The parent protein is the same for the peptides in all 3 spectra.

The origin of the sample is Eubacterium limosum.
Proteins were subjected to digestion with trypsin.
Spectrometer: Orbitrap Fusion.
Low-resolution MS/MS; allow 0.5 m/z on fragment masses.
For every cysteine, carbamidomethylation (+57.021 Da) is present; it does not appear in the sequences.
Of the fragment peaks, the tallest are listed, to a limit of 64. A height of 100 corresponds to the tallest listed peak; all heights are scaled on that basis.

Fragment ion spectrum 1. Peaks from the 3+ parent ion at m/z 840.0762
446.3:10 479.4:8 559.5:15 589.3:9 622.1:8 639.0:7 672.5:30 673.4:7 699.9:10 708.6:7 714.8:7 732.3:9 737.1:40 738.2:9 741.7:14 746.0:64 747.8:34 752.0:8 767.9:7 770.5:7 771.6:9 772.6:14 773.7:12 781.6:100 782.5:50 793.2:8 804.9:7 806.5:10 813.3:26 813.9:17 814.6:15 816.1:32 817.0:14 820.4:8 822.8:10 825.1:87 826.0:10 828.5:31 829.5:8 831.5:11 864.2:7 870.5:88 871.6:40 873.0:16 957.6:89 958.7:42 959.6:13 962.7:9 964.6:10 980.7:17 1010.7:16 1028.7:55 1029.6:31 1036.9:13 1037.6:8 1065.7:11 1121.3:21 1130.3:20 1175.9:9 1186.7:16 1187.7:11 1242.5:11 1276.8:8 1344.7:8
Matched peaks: 781.6 = b(13)++, 957.6 = y(9), 870.5 = y(8), 825.1 = b(14)++, 746.0 = b(12)++, 1028.7 = y(10), 958.7 = y(9) iso1, 737.1 = b(12)-H2O++, 871.6 = y(8) iso1, 747.8 = y(20)+++, 816.1 = b(14)-H2O++, 1029.6 = y(10) iso1, 672.5 = y(6), 1130.3 = b(20)++, 980.7 = b(17)++, 1186.7 = b(21)++, 1010.7 = y(10)-H2O, 559.5 = y(5), 772.6 = b(13)-H2O++, 1242.5 = b(10), 1065.7 = b(19)++, 446.3 = y(4), 1175.9 = y(11), 479.4 = y(9)++, 1276.8 = y(12), 622.1 = b(10)++, 639.0 = y(12)++, 673.4 = y(6) iso1
Top candidate: YDPDRGFEFDTFASPTIIGEIK
Posterior probability: 99%
Competing matches: -

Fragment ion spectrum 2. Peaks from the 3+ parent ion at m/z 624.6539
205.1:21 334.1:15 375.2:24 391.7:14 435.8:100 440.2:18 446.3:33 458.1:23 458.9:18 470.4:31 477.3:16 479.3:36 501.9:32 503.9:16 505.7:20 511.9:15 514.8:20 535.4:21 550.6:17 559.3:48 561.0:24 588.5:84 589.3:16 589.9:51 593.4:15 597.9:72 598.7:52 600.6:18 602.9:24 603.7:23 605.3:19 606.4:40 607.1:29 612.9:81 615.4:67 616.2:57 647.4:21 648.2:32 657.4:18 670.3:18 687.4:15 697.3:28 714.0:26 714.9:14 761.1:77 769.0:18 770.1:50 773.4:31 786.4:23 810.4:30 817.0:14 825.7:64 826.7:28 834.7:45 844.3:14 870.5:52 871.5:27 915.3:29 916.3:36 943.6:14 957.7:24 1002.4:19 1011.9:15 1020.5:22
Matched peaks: 435.8 = y(8)++, 588.5 = y(11)++, 870.5 = y(8), 770.1 = y(14)++, 559.3 = y(5), 834.7 = y(15)++, 479.3 = y(9)++, 446.3 = y(4), 648.2 = b(12)-H2O++, 501.9 = b(9)++, 773.4 = y(7), 915.3 = b(8), 697.3 = b(6), 871.5 = y(8) iso1, 714.0 = b(13)++, 957.7 = y(9), 458.1 = b(8)++, 205.1 = b(2), 514.8 = y(10)++, 1002.4 = b(9), 657.4 = b(12)++, 334.1 = b(3), 844.3 = b(7)
Top candidate: GFEFDTFASPTIIGEIK
Posterior probability: 99%
Competing matches: -

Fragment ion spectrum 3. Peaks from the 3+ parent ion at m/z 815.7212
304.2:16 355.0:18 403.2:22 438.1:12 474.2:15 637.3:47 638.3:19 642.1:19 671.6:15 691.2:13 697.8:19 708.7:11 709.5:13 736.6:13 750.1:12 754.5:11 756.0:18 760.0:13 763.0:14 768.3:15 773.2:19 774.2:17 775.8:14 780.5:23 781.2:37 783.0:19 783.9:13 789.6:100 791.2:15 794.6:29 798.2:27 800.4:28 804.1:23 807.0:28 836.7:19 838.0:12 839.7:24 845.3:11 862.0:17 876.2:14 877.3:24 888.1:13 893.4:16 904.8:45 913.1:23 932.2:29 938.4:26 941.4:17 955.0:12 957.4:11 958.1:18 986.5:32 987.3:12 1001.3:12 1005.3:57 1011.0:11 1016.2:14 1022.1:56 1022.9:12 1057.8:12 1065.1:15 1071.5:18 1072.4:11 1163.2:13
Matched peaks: 1022.1 = b(18)++, 637.3 = y(5), 904.8 = b(16)++, 986.5 = b(17)++, 938.4 = y(8), 839.7 = b(15)++, 403.2 = y(3), 638.3 = y(5) iso1, 697.8 = b(12)++, 783.0 = b(14)++, 773.2 = b(7), 642.1 = y(11)++ or b(6)-H2O, 1071.5 = b(19)++, 304.2 = y(2), 893.4 = y(15)++, 474.2 = y(4), 1065.1 = y(18)++, 768.3 = y(6), 754.5 = b(13)++
Top candidate: SNDVEDIYQVACLGLMYAVER
Posterior probability: 99%
Competing matches: -

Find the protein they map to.
RNA polymerase subunit sigma-70 (B2M23_11790, A0AAC9QV96).

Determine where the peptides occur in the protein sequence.
SNDVEDIYQVACLGLMYAVER (50-70), YDPDRGFEFDTFASPTIIGEIK (71-92), GFEFDTFASPTIIGEIK (76-92).

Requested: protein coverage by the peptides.
43 of 250 residues (17%).